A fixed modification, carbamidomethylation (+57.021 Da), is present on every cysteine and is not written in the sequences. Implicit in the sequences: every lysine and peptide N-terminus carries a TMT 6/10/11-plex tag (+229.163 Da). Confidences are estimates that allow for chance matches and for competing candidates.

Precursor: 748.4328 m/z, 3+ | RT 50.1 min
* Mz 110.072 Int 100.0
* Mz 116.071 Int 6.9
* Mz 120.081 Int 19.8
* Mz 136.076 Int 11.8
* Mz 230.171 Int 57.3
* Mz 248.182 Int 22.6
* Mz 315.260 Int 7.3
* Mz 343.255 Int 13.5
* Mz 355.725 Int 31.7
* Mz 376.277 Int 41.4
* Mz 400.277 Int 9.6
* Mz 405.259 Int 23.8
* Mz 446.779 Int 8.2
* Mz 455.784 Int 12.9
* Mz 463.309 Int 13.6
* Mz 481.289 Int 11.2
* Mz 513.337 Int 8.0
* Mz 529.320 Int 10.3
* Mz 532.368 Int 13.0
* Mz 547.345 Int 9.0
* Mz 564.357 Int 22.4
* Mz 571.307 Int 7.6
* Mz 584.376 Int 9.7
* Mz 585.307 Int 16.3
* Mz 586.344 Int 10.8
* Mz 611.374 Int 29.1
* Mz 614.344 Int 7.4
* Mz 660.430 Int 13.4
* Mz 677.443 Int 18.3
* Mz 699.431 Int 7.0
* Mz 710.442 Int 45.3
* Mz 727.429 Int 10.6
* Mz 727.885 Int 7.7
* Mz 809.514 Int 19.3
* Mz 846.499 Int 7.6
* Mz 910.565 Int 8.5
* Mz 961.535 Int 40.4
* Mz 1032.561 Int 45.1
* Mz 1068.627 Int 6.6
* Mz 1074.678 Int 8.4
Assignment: IFGIADDAHIGNLLTSK - very strong
Elemental formula: C96[13C]8H169N23[15N]2O29
Monoisotopic mass: 2242.2727 Da
Precursor error: +1.7 ppm
Explained intensity: 51%
Bonds covered: 10 of 16
Source protein: Protein C-mannosyl-transferase DPY19L1 (DPY19L1, Q2PZI1)
Residues: 361-377
Protein's organism: Homo sapiens
Precursor neutral mass: 2242.277 Da
Order not fixed by the main ion series: F2-G3, A5-D6, D7-A8, I10-L13
Peak assignments:
| m/z | ion |
|---|---|
| 376.277 | y1 |
| 463.309 | y2 |
| 564.357 | y3 |
| 677.443 | y4 |
| 1074.678 | y8 |
| 343.255 | b1 |
| 547.345 | b3 |
| 660.430 | b4 |
| 846.499 | b6 |
| 1032.561 | b8 |
| 585.307 | b9 2+ |
| 315.260 | a1 |
| 110.072 | immonium H |
| 120.081 | immonium F |
| 230.171 | whole tag |

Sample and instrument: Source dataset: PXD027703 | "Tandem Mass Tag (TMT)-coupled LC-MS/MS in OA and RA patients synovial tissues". The sample analysed here came from Homo sapiens. Recorded for this sample: run type: fraction series; material: synovial tissue; mixed groups: rheumatoid arthritis pools and osteoarthritis pools; extract: high pH reversed-phase peptide fraction. The digestion used trypsin. Acquired on Q Exactive with HCD.